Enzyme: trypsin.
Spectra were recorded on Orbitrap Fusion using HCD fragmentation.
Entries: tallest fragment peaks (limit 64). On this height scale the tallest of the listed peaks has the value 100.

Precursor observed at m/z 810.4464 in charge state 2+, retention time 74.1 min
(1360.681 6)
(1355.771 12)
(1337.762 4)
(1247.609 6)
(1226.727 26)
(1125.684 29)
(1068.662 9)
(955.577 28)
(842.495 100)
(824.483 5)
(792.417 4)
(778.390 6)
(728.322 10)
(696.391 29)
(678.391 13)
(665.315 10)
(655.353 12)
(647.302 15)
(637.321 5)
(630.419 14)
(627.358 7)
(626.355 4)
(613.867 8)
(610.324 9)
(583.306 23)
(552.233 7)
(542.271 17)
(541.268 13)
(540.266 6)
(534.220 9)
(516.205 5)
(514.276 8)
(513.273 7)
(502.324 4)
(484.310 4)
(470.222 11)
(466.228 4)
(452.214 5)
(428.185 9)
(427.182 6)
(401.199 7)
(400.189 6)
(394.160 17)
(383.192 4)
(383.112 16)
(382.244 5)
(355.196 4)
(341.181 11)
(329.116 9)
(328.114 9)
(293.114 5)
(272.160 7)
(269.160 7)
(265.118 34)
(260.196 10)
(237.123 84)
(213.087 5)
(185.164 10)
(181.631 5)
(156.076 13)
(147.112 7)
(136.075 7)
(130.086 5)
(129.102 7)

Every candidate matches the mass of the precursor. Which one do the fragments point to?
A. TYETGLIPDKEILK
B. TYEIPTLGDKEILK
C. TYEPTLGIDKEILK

A
The b and y ion matches total 19 for A, 12 for B and 12 for C.

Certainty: secure
Explained peaks: 129.102 (y1-18) | 130.086 (y1-17) | 136.075 (immonium Y) | 147.112 (y1) | 213.087 (internal PD) | 237.123 (a2) | 260.196 (y2) | 265.118 (b2) | 272.160 (internal TGL) | 293.114 (internal YE) | 341.181 (internal PDK) | 394.160 (b3) | 401.199 (internal ETGL) | 470.222 (internal PDKE) | 484.310 (y4-18) | 502.324 (y4) | 534.220 (b5-18) | 552.233 (b5) | 583.306 (internal PDKEI) | 613.867 (y11^2+) | 630.419 (y5) | 637.321 (a6) | 647.302 (b6-18) | 665.315 (b6) | 678.391 (y12^2+) | 696.391 (internal PDKEIL) | 778.390 (b7) | 824.483 (y7-18) | 842.495 (y7) | 955.577 (y8) | 1068.662 (y9) | 1125.684 (y10) | 1226.727 (y11) | 1247.609 (b11) | 1337.762 (y12-18) | 1355.771 (y12) | 1360.681 (b12)